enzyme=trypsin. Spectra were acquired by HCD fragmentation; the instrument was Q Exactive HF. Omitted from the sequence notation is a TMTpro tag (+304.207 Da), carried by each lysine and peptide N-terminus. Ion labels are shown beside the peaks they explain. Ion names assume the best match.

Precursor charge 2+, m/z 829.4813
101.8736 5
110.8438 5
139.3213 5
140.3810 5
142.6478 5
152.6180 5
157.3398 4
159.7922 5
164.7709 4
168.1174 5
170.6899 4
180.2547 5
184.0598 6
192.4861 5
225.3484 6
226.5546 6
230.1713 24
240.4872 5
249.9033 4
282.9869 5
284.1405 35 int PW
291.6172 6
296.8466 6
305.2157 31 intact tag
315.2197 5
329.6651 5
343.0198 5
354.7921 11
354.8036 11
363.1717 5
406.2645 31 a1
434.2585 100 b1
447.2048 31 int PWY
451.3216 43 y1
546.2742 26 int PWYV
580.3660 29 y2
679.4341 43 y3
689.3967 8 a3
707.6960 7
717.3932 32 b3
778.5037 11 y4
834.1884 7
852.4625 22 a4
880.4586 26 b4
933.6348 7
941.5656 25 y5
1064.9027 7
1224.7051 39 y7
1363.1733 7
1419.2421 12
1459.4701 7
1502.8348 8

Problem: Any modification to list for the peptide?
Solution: Nope.

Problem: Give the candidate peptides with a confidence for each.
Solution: EPWYVVEK (0.99)